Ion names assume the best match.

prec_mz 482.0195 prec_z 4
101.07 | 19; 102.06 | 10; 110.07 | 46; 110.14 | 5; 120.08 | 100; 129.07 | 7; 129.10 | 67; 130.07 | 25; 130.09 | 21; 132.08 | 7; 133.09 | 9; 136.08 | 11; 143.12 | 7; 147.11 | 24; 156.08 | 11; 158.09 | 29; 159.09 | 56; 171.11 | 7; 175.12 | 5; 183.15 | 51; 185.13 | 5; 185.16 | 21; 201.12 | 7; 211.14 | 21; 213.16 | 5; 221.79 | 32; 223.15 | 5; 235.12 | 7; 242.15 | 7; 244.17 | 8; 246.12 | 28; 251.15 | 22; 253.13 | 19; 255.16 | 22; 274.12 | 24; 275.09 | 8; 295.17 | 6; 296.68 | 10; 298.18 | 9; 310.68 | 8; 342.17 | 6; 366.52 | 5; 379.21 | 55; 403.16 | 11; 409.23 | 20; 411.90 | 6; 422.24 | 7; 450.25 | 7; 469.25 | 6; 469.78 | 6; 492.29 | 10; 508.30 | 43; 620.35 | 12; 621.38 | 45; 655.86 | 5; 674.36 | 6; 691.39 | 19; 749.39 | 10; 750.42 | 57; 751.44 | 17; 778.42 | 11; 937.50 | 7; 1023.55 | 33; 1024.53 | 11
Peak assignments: 156.08 -> y1 | 253.13 -> y2 | 409.23 -> y3 | 508.30 -> y4 | 621.38 -> y5 | 750.42 -> y6 | 1023.55 -> y8 | 411.90 -> y10^3+ | 242.15 -> b2 | 379.21 -> b3 | 492.29 -> b4 | 620.35 -> b5 | 310.68 -> b5^2+ | 691.39 -> b6 | 235.12 -> y2-H2O | 674.36 -> b6-NH3 | 298.18 -> int. PLS | 403.16 -> int. SWE | 450.25 -> int. HIQA | 101.07 -> immonium Q | 102.06 -> immonium E | 110.07 -> immonium H | 159.09 -> immonium W
First choice: LQHIQAPLSWELVRPH selected as M+1 (90%)
Modified residues: none; Matched intensity: 43%; Bonds covered: 12 of 15; From protein: Thiol S-methyltransferase TMT1A (TMT1A, Q9H8H3); Residues: 222-237; Taxon: Homo sapiens; Neutral mass: 1924.049 Da (M+1 peak); Order not shown by the fragments: L1-Q2, P7-L8, S9-W10

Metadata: The sample was obtained from Homo sapiens. Conditions of this sample: material: liver tissue; method: LC-MS/MS, Q Exactive HF. Fragment ions were generated by HCD.